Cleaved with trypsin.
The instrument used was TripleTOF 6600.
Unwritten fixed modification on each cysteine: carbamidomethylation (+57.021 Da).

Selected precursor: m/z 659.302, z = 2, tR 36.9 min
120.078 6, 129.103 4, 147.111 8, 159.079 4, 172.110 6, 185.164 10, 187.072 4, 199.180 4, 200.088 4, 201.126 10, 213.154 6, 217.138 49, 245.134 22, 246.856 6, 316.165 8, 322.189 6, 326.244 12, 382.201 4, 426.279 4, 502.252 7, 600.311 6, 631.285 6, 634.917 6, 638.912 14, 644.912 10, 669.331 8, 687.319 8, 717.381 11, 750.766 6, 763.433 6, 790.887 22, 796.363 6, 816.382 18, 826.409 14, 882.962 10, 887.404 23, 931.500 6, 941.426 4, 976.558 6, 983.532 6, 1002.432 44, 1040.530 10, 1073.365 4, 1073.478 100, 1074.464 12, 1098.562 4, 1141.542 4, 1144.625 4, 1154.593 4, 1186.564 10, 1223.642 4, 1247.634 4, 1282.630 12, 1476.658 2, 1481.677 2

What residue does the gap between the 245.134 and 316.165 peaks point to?
Here the gap is 71.031, a match for alanine (A) with its residue mass of 71.037.

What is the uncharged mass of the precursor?
1316.589 Da, calculated as (m/z − 1.00728) × 2.

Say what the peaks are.
322.19 [y(2)+ +FR], 600.31 [y(4)+ +FM], 687.32 [y(5)+ +S], 816.38 [y(6)+ +E], 887.40 [y(7)+ +A], 1002.43 [y(8)+ +D], 1073.48 [y(9)+ +A], 1186.56 [y(10)+ +I], 245.13 [b(2)+ +MI], 316.17 [b(3)+ +A], 631.29 [b(6)+ +DAE], 669.33 [y(5)-H2O+], 217.14 [a(2)+], 187.07 [internal-AD], 120.08 [Imm-F]

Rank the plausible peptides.
MIADAESFMFR
Certainty: 99%
Next best: nothing close

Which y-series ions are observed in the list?
y2, y4, y5, y6, y7, y8, y9 and y10.